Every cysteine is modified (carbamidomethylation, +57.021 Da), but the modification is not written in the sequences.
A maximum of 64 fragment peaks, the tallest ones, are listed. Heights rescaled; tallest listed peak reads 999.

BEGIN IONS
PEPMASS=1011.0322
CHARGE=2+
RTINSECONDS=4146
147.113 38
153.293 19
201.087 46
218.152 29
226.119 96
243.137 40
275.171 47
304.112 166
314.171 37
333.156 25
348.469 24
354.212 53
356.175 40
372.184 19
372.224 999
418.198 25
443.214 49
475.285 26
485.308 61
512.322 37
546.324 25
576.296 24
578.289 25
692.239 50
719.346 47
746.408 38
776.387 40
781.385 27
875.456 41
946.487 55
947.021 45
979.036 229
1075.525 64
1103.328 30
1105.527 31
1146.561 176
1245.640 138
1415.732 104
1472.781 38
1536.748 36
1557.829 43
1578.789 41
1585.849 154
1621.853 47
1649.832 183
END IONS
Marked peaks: 147.113 = y1 +K | 218.152 = y2 +A | 275.171 = y3 +G | 372.224 = y4 +P | 485.308 = y5 +I | 512.322 = b4 | 1105.527 = b9 | 719.346 = b12^2 +FGQ | 1536.748 = b13 +V | 1649.832 = b14 +I | 354.212 = y4-H2O | 1585.849 = b14-CH4SO | 1621.853 = a14 | 979.036 = parent-CH4SO^2 | 226.119 = internal PGA | 333.156 = internal FGQ
First choice: RLLEGM[Oxidation]EM[Oxidation]IFGQVIPGAK
ID confidence: 90%
Alternatives: n/a
Modified residues: oxidation on M6 and oxidation on M8
Precursor error: +0.6 ppm
Explained intensity: 59%
Backbone bonds with an ion: 8 of 17
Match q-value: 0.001
Precursor neutral mass: 2020.050 Da
Residues whose order the peaks leave open: R1-E4, G5-I9, F10-Q12
Further peaks fit a co-eluting peptide: AELEYGLVAEAEAEAAEKK (2+), giving 201.087 = b2 | 314.171 = b3 | 443.214 = b4 | 475.285 = y4 | 546.324 = y5 | 746.408 = y7 | 776.387 = b7 | 875.456 = b8 | 946.487 = b9 | 1075.525 = b10 | 1146.561 = b11 | 1245.640 = y12 | 1415.732 = y14

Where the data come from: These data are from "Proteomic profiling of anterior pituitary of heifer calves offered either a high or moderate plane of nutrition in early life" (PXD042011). The sample originates from Bos taurus. Sample conditions: material: anterior pituitary; time: 21 weeks of age. Peptides were produced with trypsin as the protease. Instrument: Q Exactive HF; fragmentation: HCD.